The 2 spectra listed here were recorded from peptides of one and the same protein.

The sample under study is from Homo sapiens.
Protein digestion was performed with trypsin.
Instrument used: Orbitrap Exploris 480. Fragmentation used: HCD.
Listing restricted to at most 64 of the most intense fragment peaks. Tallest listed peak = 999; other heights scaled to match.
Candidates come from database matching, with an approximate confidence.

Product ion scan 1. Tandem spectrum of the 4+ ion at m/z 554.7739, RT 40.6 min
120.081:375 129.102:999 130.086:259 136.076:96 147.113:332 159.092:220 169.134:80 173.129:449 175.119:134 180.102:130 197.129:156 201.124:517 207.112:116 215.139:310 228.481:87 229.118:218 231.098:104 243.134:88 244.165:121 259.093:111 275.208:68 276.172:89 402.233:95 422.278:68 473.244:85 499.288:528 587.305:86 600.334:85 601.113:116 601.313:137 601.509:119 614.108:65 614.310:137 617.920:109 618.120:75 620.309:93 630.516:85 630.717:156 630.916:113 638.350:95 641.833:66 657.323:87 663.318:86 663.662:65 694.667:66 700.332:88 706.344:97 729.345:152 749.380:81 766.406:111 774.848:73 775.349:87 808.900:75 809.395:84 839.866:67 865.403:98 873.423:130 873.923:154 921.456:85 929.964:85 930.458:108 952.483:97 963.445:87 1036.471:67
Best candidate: VEELEQERNHWQSEFKK
ID confidence: confident
Assignments: 147.11 = y1 +K; 275.21 = y2 +K; 422.28 = y3 +F; 638.35 = y5 +SE; 766.41 = y6 +Q; 952.48 = y7 +W; 808.90 = y12++; 873.42 = y13++ +E; 929.96 = y14++ +L; 620.31 = y14+++; 663.32 = y15+++ +E; 706.34 = y16+++ +E; 229.12 = b2 +VE; 129.10 = y1-H2O; 130.09 = y1-NH3; 749.38 = y6-NH3; 921.46 = y14-NH3++; 201.12 = a2; 120.08 = immonium F; 159.09 = immonium W; 809.40 = y12++ isotope; 873.92 = y13++ isotope; 930.46 = y14++ isotope
Likely co-fragmented peptide: LKGEATVSFDDPPSAK/3 at m/z 554.62, with 402.23 = y4; 499.29 = b5; 600.33 = b6; 614.31 = y6; 729.35 = y7; 963.45 = y9

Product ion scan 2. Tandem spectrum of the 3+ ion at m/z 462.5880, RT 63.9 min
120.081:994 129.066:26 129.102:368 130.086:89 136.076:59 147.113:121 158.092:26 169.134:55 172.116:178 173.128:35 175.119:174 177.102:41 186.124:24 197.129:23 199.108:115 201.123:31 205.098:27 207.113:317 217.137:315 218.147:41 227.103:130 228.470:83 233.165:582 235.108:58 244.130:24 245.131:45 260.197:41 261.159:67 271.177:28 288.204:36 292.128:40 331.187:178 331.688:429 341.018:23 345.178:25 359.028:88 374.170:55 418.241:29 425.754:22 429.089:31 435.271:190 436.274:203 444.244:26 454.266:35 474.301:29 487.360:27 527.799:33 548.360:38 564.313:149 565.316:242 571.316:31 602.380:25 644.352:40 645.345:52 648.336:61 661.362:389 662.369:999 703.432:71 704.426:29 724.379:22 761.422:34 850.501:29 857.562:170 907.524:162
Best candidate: MLSFGFTDKVIK
ID confidence: confident
Assignments: 147.11 = y1 +K; 260.20 = y2 +I; 487.36 = y4 +KV; 602.38 = y5 +D; 703.43 = y6 +T; 850.50 = y7 +F; 425.75 = y7++; 907.52 = y8 +G; 454.27 = y8++; 527.80 = y9++ +F; 571.32 = y10++ +S; 245.13 = b2 +ML; 129.10 = y1-H2O; 130.09 = y1-NH3; 217.14 = a2; 292.13 = internal SFG; 345.18 = internal TDK; 444.24 = internal TDKV; 120.08 = immonium F

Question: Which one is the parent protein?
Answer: MORC family CW-type zinc finger protein 4 (MORC4, Q8TE76).

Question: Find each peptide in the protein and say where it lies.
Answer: MLSFGFTDKVIK (101-112), VEELEQERNHWQSEFKK (793-809).

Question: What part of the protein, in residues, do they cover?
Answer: Coverage 3% (29/937 residues).